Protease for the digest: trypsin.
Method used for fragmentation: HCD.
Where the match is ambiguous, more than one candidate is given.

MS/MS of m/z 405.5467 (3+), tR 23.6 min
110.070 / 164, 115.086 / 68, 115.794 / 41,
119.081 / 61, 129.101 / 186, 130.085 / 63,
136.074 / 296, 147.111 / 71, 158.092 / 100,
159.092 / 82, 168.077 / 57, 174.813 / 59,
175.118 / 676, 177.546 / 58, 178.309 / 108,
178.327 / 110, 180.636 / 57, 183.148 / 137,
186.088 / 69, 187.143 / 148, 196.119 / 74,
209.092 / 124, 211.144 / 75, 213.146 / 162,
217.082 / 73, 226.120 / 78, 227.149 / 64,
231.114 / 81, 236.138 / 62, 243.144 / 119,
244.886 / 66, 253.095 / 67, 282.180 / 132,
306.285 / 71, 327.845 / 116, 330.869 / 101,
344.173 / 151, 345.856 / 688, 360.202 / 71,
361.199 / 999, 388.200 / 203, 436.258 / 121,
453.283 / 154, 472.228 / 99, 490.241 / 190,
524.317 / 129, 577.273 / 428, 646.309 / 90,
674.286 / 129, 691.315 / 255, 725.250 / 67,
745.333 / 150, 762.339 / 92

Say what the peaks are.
{"361.199": "y2", "175.118": "y1", "577.273": "y4", "691.315": "y5", "490.241": "y3", "453.283": "b4", "344.173": "y2-17", "745.333": "y6-17", "183.148": "internal PI-28", "282.180": "internal PIA", "524.317": "b5", "674.286": "y5-17", "436.258": "b4-17", "243.144": "b2", "158.092": "y1-17", "472.228": "y3-18", "762.339": "y6", "159.092": "imm. W", "226.120": "b2-17", "211.144": "internal PI", "217.082": "internal SE", "186.088": "internal AN", "227.149": "b4(2+)"}

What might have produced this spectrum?
NKPIANSEWR
Est. probability: 0.99
Lower-ranked matches: none close

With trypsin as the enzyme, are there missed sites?
No missed sites.